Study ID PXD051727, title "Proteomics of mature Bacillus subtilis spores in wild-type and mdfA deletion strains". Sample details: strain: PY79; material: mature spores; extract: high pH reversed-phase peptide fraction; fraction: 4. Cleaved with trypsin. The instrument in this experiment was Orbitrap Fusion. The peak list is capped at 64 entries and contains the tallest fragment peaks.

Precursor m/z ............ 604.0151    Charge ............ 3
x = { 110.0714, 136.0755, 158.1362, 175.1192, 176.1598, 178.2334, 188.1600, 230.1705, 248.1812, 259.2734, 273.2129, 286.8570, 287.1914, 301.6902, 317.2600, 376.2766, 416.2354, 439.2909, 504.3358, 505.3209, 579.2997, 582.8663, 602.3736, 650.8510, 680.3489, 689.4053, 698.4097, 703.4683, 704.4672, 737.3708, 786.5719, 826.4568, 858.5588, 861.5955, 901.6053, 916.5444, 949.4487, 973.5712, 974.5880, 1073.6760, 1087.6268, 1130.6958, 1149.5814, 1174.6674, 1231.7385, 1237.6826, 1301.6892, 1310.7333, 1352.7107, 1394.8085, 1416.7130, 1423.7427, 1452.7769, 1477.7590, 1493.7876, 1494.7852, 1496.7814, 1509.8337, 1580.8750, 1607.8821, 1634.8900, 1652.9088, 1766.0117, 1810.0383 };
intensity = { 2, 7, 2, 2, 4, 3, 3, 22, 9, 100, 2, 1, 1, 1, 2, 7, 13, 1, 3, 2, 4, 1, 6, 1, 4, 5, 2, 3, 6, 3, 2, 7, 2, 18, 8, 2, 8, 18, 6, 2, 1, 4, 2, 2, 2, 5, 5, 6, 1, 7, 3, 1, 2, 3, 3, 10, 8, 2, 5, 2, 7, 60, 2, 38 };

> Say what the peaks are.
136.0755 (immonium Y), 230.1705 (intact tag), 273.2129 (a1+), 376.2766 (y1+), 416.2354 (b2+), 504.3358 (y2+), 579.2997 (b3+), 680.3489 (b4+), 737.3708 (b5+), 861.5955 (y3+), 949.4487 (b7+), 1073.6760 (y5+), 1130.6958 (y6+), 1231.7385 (y7+), 1394.8085 (y8+), 1509.8337 (y9+), 1810.0383 (precursor+)

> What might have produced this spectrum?
[TMT6plex]-ADYTGPDK[TMT6plex]QK[TMT6plex] [confident, 99%]

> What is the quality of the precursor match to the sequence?
That is an error of -0.3 ppm, since the calculated m/z is 604.0153.

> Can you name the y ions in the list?
y1, y2, y3, y5, y6, y7, y8 and y9.

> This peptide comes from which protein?
Citrate synthase 2 (citZ, P39120), residues 355 to 364.

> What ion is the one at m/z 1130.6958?
What appears at m/z 1130.6958 is y6+, namely the last 6 residues (GPDKQK), charge 1+.